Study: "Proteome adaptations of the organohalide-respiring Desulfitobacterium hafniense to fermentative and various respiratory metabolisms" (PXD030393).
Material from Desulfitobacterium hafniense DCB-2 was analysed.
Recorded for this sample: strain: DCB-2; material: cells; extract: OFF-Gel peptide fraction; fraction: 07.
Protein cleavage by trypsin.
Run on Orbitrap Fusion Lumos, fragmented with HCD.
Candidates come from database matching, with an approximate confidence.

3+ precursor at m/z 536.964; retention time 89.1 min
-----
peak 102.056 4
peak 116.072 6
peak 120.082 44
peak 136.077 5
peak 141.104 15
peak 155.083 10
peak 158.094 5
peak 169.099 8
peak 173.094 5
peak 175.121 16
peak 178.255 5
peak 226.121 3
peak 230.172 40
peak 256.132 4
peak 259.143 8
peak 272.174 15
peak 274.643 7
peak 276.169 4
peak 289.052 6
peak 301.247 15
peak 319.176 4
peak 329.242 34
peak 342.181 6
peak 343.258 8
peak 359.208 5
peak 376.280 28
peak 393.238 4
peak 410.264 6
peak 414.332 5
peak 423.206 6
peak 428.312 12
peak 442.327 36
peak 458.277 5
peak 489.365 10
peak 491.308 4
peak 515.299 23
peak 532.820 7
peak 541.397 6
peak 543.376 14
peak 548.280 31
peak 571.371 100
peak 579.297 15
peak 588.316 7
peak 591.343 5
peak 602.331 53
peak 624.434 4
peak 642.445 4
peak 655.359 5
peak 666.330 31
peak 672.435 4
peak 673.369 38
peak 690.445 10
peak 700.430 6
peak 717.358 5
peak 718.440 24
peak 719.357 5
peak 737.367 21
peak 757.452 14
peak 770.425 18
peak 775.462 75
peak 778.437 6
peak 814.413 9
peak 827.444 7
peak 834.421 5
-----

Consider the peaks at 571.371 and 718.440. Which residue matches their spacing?
The residue mass of phenylalanine (F) is 147.068, which matches the gap of 147.069.

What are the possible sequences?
{"[TMT6plex]-VLEFGPASGVM[Oxidation]TR": "99%"}

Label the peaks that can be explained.
* 102.056 = E immonium
* 120.082 = F immonium
* 141.104 = int(PA-CO)
* 155.083 = int(GP)
* 158.094 = y1-NH3
* 169.099 = int(PA)
* 175.121 = y1
* 226.121 = int(GPA)
* 230.172 = tag ion
* 256.132 = int(PAS)
* 259.143 = y2-NH3
* 276.169 = y2
* 301.247 = a1
* 329.242 = b1
* 359.208 = y3-CH4SO
* 414.332 = a2
* 423.206 = y3
* 442.327 = b2
* 458.277 = y4-CH4SO
* 515.299 = y5-CH4SO
* 543.376 = a3
* 571.371 = b3
* 579.297 = y5
* 602.331 = y6-CH4SO
* 666.330 = y6
* 673.369 = y7-CH4SO
* 690.445 = a4
* 700.430 = b4-H2O
* 718.440 = b4
* 719.357 = y7-H2O
* 737.367 = y7
* 757.452 = b5-H2O
* 770.425 = y8-CH4SO
* 775.462 = b5
* 827.444 = y9-CH4SO
* 834.421 = y8

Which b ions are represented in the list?
b1, b2, b3, b4 and b5.

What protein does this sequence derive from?
Methyltransferase type 12 (Dhaf_4464, B8FVR5), residues 37 to 49.

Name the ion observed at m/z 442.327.
You are looking at b2 at m/z 442.327, which corresponds to the first 2 residues (VL), charge 1+.

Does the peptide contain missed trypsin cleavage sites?
There are none.